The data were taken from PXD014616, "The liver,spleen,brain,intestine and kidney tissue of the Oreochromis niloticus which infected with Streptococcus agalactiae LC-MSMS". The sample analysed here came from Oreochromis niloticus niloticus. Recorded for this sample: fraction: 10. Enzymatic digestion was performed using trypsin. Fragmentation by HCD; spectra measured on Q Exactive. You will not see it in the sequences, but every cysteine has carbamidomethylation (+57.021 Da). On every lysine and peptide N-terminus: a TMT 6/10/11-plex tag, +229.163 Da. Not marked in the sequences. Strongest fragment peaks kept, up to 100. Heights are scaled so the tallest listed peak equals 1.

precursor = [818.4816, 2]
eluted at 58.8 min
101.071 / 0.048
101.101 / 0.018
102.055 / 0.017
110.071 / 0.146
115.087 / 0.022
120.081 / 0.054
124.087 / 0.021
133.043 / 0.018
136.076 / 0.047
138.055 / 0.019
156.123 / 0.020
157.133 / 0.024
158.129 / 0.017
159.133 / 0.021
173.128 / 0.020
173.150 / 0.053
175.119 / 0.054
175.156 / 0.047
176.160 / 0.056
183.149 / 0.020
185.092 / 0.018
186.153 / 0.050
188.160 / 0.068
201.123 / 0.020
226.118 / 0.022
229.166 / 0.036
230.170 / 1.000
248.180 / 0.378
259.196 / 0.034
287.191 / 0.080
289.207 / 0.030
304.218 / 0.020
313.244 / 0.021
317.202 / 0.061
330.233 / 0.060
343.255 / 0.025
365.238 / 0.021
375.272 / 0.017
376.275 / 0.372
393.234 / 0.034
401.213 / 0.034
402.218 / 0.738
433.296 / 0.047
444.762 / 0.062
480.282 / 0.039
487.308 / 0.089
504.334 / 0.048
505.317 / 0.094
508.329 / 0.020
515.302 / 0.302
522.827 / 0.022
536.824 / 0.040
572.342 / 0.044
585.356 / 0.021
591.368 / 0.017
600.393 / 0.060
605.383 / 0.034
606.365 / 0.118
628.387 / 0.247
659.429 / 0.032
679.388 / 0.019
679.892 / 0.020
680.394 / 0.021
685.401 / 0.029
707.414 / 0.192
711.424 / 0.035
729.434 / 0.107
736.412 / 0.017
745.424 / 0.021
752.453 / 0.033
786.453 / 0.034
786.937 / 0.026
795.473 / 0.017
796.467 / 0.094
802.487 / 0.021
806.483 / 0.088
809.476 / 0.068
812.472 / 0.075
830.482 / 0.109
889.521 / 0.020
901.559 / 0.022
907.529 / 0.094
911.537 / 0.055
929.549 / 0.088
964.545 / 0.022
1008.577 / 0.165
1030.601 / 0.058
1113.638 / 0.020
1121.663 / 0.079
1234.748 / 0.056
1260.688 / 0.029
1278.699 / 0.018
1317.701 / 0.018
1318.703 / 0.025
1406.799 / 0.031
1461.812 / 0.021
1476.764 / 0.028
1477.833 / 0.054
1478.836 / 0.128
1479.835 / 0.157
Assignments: y1+ 376.275; y2+ 505.317; y3+ 606.365; y4+ 707.414; y5+ 806.483; y6+ 907.529; y7+ 1008.577; y8+ 1121.663; y9+ 1234.748; b1+ 287.191; b2+ 402.218; b3+ 515.302; b4+ 628.387; b5+ 729.434; b6+ 830.482; b7+ 929.549; b8+ 1030.601; b10+ 1260.688; y6-H2O+ 889.521; b5-H2O+ 711.424; b6-H2O+ 812.472; b7-H2O+ 911.537; b9-H2O+ 1113.638; a1+ 259.196; a3+ 487.308; a4+ 600.393; a6+ 802.487; a7+ 901.559; p-H2O++ 809.476; internal-TV-CO 173.128; internal-TV 201.123; Imm-E 102.055; tag ion 230.170
Candidate: GDIITTVTTEK [0.99]
Mods: only the fixed ones
Formula: C66[13C]8H128N14[15N]2O24
Calculated mass: 1634.9496 Da
Intensity explained: 62%
Bond coverage: 10 of 10
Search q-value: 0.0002
Protein's organism: Oreochromis niloticus
Observed mass: 1634.949 Da